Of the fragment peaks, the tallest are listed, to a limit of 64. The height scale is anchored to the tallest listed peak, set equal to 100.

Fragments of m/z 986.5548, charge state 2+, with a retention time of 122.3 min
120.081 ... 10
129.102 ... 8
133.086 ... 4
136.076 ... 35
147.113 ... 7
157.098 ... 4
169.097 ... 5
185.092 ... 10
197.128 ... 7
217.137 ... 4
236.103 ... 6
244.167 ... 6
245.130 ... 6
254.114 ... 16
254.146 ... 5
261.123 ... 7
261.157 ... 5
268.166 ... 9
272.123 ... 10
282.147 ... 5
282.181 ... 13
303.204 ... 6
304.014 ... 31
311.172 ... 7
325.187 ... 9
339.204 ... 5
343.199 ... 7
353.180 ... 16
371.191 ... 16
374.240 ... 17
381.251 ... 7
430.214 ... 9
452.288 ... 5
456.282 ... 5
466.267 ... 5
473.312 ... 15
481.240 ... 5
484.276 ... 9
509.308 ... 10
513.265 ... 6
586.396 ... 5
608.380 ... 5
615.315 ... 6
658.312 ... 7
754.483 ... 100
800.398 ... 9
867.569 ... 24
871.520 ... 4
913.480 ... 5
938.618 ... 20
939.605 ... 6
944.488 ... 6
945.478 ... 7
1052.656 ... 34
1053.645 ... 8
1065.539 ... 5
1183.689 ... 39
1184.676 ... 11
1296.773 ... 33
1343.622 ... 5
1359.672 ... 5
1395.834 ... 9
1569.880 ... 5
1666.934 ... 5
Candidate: AAYPSSVLMNAIPAIVAGVK
Posterior probability: 99%
Close rivals: none
Modified residues: none; Chemical formula: C90H150N22O25S; Monoisotopic mass: 1971.0863 Da; Precursor mass error: +4.4 ppm; Matched intensity: 68%; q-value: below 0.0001; Protein match: Histidinol dehydrogenase (hisD, A0AAI8QGV1); Measured neutral mass: 1971.095 Da; Order not shown by the fragments: A1-Y3, P13-A14, G18-V19
Assignments: 129.102 (y1-H2O), 136.076 (imm. Y), 147.113 (y1), 157.098 (int. GV), 169.097 (int. PA), 185.092 (int. PS), 254.114 (int. PSS-H2O), 261.123 (int. YP), 272.123 (int. PSS), 282.181 (int. AIP), 303.204 (y3), 371.191 (int. PSSV), 374.240 (y4), 381.251 (int. PAIV), 430.214 (int. LMNA), 452.288 (int. PAIVA), 456.282 (y5-NH3), 473.312 (y5), 484.276 (int. PSSVL), 509.308 (int. PAIVAG), 586.396 (y6), 615.315 (int. PSSVLM), 658.312 (b7-H2O), 754.483 (y8), 867.569 (y9), 938.618 (y10), 1052.656 (y11), 1183.689 (y12), 1296.773 (y13), 1395.834 (y14), 1569.880 (y16), 1666.934 (y17)

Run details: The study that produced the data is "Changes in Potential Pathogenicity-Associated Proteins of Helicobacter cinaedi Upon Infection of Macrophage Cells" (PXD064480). Organism of origin: Helicobacter cinaedi CCUG 18818 = ATCC BAA-847. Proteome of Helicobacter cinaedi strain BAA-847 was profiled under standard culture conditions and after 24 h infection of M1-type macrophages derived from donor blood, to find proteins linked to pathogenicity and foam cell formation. Experimental condition: strain: ATCC BAA-847. The digest was prepared with trypsin. MS instrument: Q Exactive HF.